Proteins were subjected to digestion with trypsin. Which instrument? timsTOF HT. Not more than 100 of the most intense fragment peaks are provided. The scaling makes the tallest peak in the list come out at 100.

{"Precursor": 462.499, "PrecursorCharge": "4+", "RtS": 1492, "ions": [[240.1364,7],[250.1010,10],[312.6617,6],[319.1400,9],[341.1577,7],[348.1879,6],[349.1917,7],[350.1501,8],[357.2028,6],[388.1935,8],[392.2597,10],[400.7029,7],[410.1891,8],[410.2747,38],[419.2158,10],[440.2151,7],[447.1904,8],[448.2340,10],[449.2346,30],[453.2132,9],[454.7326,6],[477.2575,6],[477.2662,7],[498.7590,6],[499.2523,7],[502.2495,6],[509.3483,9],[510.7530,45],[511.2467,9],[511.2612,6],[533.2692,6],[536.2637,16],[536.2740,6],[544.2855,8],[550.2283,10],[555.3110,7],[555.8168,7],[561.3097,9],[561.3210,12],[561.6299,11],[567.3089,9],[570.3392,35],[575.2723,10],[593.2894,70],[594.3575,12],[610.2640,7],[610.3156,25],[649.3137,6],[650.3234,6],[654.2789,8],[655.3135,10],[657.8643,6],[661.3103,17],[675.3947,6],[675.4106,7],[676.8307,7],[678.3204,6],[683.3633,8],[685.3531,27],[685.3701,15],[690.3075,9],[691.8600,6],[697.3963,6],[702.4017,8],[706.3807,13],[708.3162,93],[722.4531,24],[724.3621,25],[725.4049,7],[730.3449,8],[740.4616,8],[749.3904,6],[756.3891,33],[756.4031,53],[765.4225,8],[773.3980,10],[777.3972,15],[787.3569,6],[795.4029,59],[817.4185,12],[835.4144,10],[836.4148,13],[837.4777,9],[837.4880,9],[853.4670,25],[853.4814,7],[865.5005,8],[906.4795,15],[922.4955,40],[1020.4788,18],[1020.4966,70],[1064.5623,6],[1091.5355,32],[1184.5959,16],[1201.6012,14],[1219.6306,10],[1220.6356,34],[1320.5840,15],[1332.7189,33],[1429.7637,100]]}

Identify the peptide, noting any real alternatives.
FGNVPLKAPSKN(deam)GSTGGSK
Confidence: 99%

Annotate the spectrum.
y15+ 1429.7637, y8+ 708.3162, y7+ 593.2894, y11+ 1020.4966, y16-NH3++ 756.4031, y11++ 510.7530, internal PLKA 410.2747, b11++ 570.3392, y14+ 1332.7189, y12+ 1091.5355, y5+ 449.2346, y13++ 610.3156, y6+ 536.2637, y15-H2O++ 706.3807, y9+ 836.4148, b11-H2O++ 561.3210, internal PLKAPS 594.3575, y13+ 1219.6306, y7-H2O+ 575.2723, y10-H2O++ 453.2132, y18+++ 567.3089, y8-H2O+ 690.3075, b3+ 319.1400, y4+ 348.1879, y14-H2O++ 657.8643, y15+++ 477.2575